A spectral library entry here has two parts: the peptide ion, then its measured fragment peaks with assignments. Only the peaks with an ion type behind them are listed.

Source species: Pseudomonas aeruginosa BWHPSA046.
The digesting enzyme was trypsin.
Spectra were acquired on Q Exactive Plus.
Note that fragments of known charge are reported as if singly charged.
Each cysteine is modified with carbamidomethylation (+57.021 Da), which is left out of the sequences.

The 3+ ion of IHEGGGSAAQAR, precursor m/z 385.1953
84.0454 6 imm E-H2O
86.0971 7 imm L/I
101.0716 6 imm Q
110.0716 13 imm H
115.0872 7 internal AA-CO
143.0816 6 internal AA
175.1188 23 y1
200.1033 8 internal AQ
223.1305 11 y4²⁺
246.1557 28 y2
251.1502 24 b2
267.1099 8 internal HE
310.6425 7 b7-H2O²⁺
356.2043 8 y3-H2O
357.1884 13 y3-NH3
374.2144 70 y3
380.1929 11 b3
428.2286 9 y4-NH3
445.2513 100 y4
516.2885 28 y5
551.2583 18 b6
620.2778 40 b7-H2O
638.2887 20 b7
691.3179 11 b8-H2O
709.3262 15 b8
Est. probability: 0.99

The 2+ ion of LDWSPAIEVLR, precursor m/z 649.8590
102.0554 3 imm E
158.0926 4 y1-NH3
159.0916 42 imm W
169.0974 3 internal PA
175.1190 14 y1
201.1227 12 a2
229.1176 10 b2
274.1187 5 internal WS
387.2722 3 y3
415.1977 5 b3
502.2323 4 b4
516.3175 6 y4
629.3948 7 y5
700.4371 5 y6
797.4872 100 y7
884.5188 33 y8
1070.5947 12 y9
1185.6193 6 y10
Est. probability: 0.99